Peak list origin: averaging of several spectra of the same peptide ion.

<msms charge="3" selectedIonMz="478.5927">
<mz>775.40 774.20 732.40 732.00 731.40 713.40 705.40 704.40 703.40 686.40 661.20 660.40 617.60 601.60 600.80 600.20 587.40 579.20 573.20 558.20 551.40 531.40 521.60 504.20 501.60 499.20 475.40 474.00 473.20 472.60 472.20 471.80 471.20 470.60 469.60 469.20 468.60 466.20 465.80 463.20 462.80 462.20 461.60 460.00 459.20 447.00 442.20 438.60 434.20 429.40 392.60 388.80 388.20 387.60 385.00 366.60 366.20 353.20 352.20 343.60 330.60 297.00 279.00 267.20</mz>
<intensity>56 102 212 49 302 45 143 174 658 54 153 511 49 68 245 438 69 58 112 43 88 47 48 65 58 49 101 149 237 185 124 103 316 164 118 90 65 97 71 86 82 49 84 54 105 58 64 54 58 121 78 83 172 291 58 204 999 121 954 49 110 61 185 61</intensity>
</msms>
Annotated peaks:
  703.40 y7
  352.20 y7^2
  387.60 y8^2
  465.80 y10^2
  504.20 b5
  660.40 b7
  731.40 b8
  366.20 b8^2
  600.20 y13^2 or b13-18^2
  704.40 y7+i
Likeliest peptide: AYVVAGVAPDTTAAK
Conf.: 90%
Chemical formula: C64H104N16O21; Calculated monoisotopic mass: 1432.7562 Da; Intensity explained: 45%; Backbone bonds with an ion: 3 of 14; Order not shown by the fragments: A1-A5, G6-V7, P9-K15

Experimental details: Material from Danio rerio was analysed. The technique used to fragment the peptides was CID. Fragment masses are of low resolution, good to about 0.5 m/z.